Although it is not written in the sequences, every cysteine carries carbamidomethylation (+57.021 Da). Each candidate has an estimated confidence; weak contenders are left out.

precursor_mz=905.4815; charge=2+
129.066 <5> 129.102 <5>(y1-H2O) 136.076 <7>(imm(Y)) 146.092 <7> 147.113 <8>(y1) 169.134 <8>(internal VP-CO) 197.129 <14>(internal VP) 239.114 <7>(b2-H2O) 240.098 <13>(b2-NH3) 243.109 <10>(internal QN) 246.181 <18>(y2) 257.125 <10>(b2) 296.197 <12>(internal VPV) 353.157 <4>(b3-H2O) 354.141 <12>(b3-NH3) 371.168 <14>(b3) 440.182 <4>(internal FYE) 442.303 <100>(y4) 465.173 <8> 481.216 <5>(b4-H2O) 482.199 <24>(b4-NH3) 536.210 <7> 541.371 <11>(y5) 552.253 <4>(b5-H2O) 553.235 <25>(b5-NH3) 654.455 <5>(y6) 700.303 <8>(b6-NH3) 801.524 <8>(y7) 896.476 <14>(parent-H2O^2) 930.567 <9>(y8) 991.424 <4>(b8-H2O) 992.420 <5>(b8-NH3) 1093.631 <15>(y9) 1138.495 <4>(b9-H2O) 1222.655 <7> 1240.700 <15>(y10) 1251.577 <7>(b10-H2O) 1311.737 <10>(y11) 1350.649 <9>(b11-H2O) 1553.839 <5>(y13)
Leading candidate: QQNQAFYEFLVPVVK
Confidence: confident
Other possibilities: none close
Chemical formula: C86H128N20O23; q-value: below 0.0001; Protein: 3-methylmercaptopropionyl-CoA dehydrogenase (H16_A0816, Q0KDF8); Location: 382-396; Organism: Cupriavidus necator; Order not fixed by the main ion series: P12-V13

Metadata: Species: Cupriavidus necator H16. The peptides come from proteins digested with trypsin. Setup: Q Exactive HF, HCD.